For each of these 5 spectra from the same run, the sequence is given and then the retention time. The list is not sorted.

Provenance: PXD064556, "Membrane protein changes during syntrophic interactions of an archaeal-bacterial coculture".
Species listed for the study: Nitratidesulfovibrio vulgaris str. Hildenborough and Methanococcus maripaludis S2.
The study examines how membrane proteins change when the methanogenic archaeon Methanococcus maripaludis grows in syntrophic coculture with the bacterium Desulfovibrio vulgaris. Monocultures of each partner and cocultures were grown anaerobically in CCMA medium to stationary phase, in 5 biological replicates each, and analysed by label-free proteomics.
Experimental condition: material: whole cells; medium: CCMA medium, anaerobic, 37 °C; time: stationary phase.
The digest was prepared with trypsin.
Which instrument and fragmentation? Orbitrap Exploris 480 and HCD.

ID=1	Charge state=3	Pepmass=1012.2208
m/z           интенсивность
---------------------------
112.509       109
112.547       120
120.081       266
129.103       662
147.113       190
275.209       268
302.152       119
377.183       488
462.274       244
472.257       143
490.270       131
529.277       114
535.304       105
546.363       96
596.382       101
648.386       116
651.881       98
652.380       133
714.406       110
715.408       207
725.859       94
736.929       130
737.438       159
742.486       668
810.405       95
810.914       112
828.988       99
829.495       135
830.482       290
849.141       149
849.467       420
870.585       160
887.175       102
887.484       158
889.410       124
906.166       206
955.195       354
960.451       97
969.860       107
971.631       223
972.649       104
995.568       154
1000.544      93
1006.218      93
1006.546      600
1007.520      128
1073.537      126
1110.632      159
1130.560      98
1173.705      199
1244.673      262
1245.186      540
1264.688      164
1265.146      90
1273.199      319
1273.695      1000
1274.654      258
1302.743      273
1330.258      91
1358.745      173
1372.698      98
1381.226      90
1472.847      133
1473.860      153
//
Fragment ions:
147.113,y1
275.209,y2
546.363,y5
742.486,y7
870.585,y8
971.631,y9
1173.705,y10
1302.743,y11
651.881,y11++
1472.847,y13
736.929,y13++
828.988,y15++
1244.673,y23++
1273.199,y24++
377.183,b4
490.270,b5
810.405,b17++
129.103,y1-H2O
1264.688,y24-NH3++
302.152,b3-H2O
472.257,b5-H2O
529.277,b6-H2O
1265.146,b25-NH3++
462.274,a5
1006.218,p-H2O+++
1006.546,p-NH3+++
596.382,int. PVGTIK
120.081,imm(F)
652.380,y11++ isotope
810.914,b17++ isotope
829.495,y15++ isotope
1473.860,y13 isotope
Likeliest peptide: ATFGIGPGDKATFDALGIEW[+15.9949]TKPVGTIKK
Chance of being right: 0.90
Other candidates: -
RT (min): 32.9

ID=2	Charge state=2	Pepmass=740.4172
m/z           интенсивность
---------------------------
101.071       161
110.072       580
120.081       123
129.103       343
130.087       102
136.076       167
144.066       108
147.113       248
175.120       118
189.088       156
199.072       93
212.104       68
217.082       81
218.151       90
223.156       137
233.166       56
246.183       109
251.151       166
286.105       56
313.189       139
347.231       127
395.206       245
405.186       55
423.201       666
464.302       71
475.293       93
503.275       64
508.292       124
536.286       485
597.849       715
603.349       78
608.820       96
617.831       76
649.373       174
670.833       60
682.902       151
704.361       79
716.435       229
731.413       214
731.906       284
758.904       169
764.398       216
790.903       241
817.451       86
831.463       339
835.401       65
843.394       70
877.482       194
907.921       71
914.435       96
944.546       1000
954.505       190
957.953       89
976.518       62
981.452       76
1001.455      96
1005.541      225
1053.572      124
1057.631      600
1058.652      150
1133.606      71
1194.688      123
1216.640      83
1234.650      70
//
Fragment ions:
147.113,y1
246.183,y2
347.231,y3
475.293,y4
603.349,y5
716.435,y6
831.463,y7
944.546,y8
1057.631,y9
1194.688,y10
597.849,y10++
682.902,y12++
423.201,b4
536.286,b5
649.373,b6
764.398,b7
877.482,b8
1005.541,b9
503.275,b9++
1133.606,b10
1234.650,b11
617.831,b11++
129.103,y1-H2O
130.087,y1-NH3
405.186,b4-H2O
1216.640,b11-H2O
608.820,b11-H2O++
395.206,a4
508.292,a5
731.413,p-H2O++
731.906,p-NH3++
223.156,int. IH-CO
251.151,int. IH
101.071,imm(Q)
110.072,imm(H)
Likeliest peptide: N[+0.9840]GIHIIDLQQTVK
Chance of being right: 0.99
Other candidates: -
RT (min): 30.0

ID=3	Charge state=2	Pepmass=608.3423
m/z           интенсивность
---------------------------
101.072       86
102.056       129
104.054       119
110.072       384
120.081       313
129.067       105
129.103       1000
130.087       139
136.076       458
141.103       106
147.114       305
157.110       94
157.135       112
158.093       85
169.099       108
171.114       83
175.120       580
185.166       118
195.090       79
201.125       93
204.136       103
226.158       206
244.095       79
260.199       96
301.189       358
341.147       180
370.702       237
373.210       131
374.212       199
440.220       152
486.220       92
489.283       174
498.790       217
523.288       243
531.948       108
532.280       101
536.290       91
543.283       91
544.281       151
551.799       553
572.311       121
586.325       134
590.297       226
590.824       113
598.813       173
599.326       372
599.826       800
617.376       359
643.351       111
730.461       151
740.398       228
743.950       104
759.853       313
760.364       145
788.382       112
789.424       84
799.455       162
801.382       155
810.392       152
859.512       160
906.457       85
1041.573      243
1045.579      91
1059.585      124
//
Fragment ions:
175.120,y1
489.283,y4
617.376,y5
730.461,y6
859.512,y7
1045.579,y9
523.288,y9++
551.799,y10++
171.114,b2
486.220,b5
1041.573,b10
157.110,y1-H2O
158.093,y1-NH3
543.283,y10-NH3++
599.826,p-NH3++
244.095,int. GGE
101.072,imm(Q)
102.056,imm(E)
Likeliest peptide: LGGEEIKQSVR
Chance of being right: 0.99
Other candidates: -
RT (min): 20.2

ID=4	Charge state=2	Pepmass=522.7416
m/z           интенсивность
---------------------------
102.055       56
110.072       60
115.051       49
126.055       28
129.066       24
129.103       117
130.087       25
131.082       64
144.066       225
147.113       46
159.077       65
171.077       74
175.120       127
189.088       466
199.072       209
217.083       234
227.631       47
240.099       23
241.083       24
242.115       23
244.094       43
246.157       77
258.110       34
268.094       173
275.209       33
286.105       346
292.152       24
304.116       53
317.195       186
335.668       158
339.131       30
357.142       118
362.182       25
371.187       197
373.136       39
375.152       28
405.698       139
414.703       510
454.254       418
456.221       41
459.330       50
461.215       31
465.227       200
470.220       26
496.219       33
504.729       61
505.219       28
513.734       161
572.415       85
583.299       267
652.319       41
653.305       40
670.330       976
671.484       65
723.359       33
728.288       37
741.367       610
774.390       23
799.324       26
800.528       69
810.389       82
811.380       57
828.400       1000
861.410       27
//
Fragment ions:
175.120,y1
246.157,y2
317.195,y3
454.254,y4
583.299,y5
292.152,y5++
670.330,y6
335.668,y6++
741.367,y7
371.187,y7++
828.400,y8
414.703,y8++
465.227,y9++
217.083,b2
304.116,b3
375.152,b4
728.288,b7
799.324,b8
652.319,y6-H2O
653.305,y6-NH3
723.359,y7-H2O
362.182,y7-H2O++
810.389,y8-H2O
811.380,y8-NH3
405.698,y8-H2O++
456.221,y9-H2O++
199.072,b2-H2O
286.105,b3-H2O
357.142,b4-H2O
189.088,a2
513.734,p-H2O++
131.082,int. SA-CO
159.077,int. SA
102.055,imm(E)
110.072,imm(H)
Likeliest peptide: DTSASEHAAR
Chance of being right: 0.99
Other candidates: -
RT (min): 14.7

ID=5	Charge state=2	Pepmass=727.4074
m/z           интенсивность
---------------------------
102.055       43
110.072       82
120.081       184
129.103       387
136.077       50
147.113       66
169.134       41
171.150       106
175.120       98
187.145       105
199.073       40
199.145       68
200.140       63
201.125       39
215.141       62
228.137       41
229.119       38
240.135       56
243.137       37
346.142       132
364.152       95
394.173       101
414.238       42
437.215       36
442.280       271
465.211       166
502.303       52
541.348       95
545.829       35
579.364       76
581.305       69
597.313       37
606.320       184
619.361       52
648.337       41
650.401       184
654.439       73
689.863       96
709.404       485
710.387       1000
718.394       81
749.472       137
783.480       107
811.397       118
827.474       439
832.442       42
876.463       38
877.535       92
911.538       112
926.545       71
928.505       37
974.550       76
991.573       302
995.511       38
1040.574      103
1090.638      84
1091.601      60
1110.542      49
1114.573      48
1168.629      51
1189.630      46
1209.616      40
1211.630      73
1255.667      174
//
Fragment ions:
175.120,y1
442.280,y4
541.348,y5
654.439,y6
783.480,y7
911.538,y8
1040.574,y9
1168.629,y11
1255.667,y12
199.145,b2
414.238,b5
995.511,b10-NH3
1091.601,b11-H2O
171.150,a2
718.394,p-H2O++
102.055,imm(E)
Likeliest peptide: VVSGAEQEIVPGIR
Chance of being right: 0.99
Other candidates: -
RT (min): 25.6